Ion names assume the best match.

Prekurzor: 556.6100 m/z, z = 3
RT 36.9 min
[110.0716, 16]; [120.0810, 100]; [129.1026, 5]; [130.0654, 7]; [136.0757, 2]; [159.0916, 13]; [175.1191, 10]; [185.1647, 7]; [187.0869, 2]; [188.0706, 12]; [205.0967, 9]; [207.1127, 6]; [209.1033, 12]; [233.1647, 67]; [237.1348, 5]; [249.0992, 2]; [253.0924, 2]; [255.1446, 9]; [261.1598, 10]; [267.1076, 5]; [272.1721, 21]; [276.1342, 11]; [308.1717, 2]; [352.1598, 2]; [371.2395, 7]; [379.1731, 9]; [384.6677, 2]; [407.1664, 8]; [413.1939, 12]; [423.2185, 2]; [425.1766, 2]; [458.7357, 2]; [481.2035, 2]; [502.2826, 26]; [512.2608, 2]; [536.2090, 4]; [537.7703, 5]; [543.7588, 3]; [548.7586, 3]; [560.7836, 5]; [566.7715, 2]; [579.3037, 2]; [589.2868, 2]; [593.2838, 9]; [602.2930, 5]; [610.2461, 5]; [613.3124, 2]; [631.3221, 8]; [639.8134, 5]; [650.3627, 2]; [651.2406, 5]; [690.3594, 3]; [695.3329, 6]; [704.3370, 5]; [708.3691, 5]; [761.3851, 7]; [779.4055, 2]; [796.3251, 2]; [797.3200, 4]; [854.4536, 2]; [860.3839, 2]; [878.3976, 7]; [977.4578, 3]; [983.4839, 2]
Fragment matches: 205.0967 y1 +W; 276.1342 y2 +A; 413.1939 y3 +H; 512.2608 y4 +V; 854.4536 y7 +DKV; 983.4839 y8 +E; 560.7836 y9²⁺ +H; 589.2868 y10²⁺ +G; 639.8134 y11²⁺ +T; 704.3370 y12²⁺ +E; 261.1598 b2 +FL; 187.0869 y1-H2O; 695.3329 y12-H2O²⁺; 233.1647 a2; 209.1033 internal HA; 237.1348 internal VH; 249.0992 internal HE-H2O; 267.1076 internal HE; 308.1717 internal VHA; 425.1766 internal ETGH; 110.0716 imm. H; 120.0810 imm. F; 159.0916 imm. W
Interpretation: FLETGHEDKVVHAW, probability 0.99
Modifications: none | Molecular formula: C77H110N20O22 | Explained intensity: 56% | Bond coverage: 10 of 13 | From protein: Starch-binding domain-containing protein 1 (STBD1, O95210) | Order taken from the database: F1-L2, D8-V10

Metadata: Taxonomy: Homo sapiens. The spectra were recorded with HCD fragmentation.